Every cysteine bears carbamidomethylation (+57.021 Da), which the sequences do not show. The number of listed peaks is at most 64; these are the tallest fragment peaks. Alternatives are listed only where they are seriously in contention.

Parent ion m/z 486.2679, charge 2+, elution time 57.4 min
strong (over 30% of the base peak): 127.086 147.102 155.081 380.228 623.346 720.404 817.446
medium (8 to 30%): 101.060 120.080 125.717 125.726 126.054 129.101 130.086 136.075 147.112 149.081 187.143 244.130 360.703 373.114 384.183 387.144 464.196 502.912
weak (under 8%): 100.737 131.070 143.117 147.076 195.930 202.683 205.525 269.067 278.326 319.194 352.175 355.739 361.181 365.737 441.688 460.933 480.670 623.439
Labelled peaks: none made
Possible sequences: unassigned
Neutral mass: 970.521 Da

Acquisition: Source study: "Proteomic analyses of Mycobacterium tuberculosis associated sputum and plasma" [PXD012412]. Organisms in this study: Mycobacterium tuberculosis and Homo sapiens. Sample details: extract: FASP tryptic digest. Enzymatic digestion was performed using trypsin. The measurements used Q Exactive as the mass spectrometer and HCD for fragmentation.